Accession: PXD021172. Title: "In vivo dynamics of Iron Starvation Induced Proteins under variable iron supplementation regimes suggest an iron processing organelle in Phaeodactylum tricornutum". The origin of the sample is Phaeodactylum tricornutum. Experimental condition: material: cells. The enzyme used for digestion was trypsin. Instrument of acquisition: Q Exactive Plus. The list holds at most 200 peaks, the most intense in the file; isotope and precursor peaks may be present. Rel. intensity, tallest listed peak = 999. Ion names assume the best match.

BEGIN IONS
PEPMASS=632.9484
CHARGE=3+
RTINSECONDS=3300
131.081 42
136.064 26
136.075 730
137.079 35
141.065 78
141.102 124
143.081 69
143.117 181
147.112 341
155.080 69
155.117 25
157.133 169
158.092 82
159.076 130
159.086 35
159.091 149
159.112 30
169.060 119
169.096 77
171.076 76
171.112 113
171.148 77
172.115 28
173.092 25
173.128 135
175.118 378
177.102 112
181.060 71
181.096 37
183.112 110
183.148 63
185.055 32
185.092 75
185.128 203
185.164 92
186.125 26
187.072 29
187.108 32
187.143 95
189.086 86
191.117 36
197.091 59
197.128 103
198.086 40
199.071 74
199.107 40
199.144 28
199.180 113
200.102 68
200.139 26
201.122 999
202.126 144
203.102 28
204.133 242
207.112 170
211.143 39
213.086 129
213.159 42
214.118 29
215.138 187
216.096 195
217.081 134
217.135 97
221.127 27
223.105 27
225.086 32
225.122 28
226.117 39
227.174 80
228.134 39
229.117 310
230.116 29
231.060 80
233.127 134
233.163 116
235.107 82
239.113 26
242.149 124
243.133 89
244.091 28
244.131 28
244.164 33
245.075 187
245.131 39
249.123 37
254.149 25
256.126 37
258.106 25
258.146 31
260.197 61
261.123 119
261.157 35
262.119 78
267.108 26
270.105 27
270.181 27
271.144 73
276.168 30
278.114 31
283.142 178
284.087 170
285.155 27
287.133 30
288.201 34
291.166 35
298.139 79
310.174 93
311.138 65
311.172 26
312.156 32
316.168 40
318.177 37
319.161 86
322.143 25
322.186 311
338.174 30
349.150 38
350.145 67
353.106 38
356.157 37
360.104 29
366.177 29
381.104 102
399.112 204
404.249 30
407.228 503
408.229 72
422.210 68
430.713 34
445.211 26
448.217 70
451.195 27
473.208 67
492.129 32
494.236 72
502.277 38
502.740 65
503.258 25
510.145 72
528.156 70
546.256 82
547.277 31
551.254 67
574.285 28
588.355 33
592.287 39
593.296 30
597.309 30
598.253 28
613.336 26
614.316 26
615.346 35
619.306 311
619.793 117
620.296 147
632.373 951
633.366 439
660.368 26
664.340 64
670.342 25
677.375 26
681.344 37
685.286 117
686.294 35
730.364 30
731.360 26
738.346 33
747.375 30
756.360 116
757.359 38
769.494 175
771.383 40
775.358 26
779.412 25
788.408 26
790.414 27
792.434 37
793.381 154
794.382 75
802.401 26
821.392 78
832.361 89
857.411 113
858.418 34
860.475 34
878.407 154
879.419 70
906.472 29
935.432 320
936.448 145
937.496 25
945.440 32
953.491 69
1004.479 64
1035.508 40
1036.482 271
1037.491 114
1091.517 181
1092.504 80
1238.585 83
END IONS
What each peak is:
y_1: 147.11
y_2: 310.17
y_3: 407.23
y_5: 619.31
y_6: 756.36
y_7: 857.41
y_8: 1004.48
y_8++: 502.74
y_9: 1091.52
y_9++: 546.26
y_10: 1238.59
y_10++: 619.79
b_2: 187.07
y_6-H2O: 738.35
y_8-NH3++: 494.24
b_2-H2O: 169.06
b_3-H2O: 284.09
b_4-H2O: 399.11
b_5-H2O: 528.16
a_2: 159.08
int. HPD: 350.15
int. DDE: 360.10
immonium Y: 136.08
immonium Y M+1: 137.08
y_3 M+1: 408.23
y_10++ M+1: 620.30
y_6 M+1: 757.36
y_7 M+1: 858.42
Assignment: EGDDELFSFTHPDPYK, probability 99%
Molecular formula: C86H117N19O30 | Monoisotopic mass: 1895.8214 Da | Explained intensity: 22% | Cleavages seen: 10 of 15 | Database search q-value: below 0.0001 | From protein: Uncharacterized protein (PTTT1_LOCUS53144, A0A8J9TF75) | Taxon: Phaeodactylum tricornutum | Precursor neutral mass: 1895.823 Da | Order taken from the database: E1-G2, D3-L6, P12-D13